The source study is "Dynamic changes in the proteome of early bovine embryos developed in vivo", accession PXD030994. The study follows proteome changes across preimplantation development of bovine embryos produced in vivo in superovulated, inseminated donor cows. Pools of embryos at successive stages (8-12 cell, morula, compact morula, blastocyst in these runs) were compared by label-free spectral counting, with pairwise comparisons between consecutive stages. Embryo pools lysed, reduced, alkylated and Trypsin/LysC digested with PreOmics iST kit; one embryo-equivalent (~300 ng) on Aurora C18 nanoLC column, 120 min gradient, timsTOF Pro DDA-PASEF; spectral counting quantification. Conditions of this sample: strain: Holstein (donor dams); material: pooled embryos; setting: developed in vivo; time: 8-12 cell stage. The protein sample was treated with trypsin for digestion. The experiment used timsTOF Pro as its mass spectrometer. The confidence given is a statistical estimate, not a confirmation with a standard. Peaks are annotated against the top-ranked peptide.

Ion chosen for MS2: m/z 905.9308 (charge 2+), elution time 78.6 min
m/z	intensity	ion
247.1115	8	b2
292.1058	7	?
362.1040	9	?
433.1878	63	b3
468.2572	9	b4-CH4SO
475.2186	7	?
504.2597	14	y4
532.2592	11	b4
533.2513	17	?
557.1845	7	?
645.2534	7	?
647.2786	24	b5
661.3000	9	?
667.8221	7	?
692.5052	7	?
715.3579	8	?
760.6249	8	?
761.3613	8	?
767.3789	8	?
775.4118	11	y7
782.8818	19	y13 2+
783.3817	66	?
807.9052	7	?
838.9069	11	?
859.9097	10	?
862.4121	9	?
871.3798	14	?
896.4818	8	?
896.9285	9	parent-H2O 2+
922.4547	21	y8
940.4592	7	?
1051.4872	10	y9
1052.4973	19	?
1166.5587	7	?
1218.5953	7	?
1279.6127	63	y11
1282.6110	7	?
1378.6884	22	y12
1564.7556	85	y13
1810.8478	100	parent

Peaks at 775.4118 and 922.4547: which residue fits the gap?
The two peaks differ by 147.0429; this matches methionine (M) with oxidation, residue mass 147.0354.

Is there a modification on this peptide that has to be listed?
Yes, the following: oxidation on M1 and oxidation on M8.

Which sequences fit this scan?
M(ox)VWVDLEM(ox)TGLDIEK
How sure: secure, 99%

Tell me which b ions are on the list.
b2, b3, b4 and b5.